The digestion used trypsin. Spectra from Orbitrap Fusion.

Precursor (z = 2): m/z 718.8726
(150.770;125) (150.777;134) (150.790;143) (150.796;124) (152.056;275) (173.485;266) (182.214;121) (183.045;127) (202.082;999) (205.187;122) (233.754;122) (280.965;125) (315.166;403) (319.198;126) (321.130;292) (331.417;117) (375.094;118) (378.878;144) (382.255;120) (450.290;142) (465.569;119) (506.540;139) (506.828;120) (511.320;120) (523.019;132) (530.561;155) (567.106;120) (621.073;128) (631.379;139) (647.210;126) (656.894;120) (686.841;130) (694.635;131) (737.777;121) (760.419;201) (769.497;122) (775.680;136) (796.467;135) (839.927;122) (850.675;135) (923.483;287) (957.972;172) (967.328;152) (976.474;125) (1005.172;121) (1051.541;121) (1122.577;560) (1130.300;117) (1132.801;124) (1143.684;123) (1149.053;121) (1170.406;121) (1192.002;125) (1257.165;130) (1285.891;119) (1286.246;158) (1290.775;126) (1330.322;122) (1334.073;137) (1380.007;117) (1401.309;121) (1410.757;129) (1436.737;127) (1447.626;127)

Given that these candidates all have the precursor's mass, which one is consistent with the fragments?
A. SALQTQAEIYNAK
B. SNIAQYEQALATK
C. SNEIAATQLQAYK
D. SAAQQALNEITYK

B

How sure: high
Fragment ions:
202.082	b2
315.166	b3
319.198	y3
631.379	y6
760.419	y7
923.483	y8
1051.541	y9
1122.577	y10
1436.737	precursor